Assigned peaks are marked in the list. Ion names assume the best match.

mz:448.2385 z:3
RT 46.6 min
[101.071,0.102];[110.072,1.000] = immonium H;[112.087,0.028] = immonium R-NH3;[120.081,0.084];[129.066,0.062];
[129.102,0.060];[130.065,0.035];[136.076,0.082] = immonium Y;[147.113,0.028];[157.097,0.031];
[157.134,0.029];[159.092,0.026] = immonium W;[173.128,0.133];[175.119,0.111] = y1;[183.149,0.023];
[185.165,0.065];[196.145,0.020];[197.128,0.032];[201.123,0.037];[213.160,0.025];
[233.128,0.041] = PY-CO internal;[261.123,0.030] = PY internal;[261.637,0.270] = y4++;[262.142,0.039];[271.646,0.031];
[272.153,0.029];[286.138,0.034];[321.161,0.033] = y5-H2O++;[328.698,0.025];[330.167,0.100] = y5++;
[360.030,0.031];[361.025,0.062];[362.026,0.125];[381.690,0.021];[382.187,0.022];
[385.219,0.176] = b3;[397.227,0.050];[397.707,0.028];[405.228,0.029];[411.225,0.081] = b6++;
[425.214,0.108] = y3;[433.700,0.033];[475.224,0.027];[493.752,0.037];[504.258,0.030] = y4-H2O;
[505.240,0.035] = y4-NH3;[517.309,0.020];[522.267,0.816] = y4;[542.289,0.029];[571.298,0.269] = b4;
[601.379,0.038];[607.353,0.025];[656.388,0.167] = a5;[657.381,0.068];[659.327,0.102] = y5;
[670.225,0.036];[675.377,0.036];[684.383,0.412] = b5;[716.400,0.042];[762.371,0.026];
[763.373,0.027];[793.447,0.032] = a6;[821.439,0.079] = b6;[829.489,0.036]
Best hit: RLDWIHPYSR - secure, 99%
Modified residues: none
Precursor mass error: -0.4 ppm
Cleavages seen: 6 of 9
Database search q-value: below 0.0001
Protein match: Acetyl-coenzyme A synthetase (acsA, A1BAR9)
Taxon: Paracoccus denitrificans
Residues the ladder does not order: R1-D3, Y8-S9

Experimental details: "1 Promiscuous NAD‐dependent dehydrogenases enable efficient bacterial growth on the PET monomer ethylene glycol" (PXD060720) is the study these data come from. Sample origin: Paracoccus denitrificans SD1. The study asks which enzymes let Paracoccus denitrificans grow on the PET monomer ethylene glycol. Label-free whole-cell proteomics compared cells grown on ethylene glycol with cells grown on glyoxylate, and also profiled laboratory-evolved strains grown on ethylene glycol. The proteins had been digested by trypsin. Mass spectrometer: Orbitrap Exploris 480. Fragmentation method: HCD.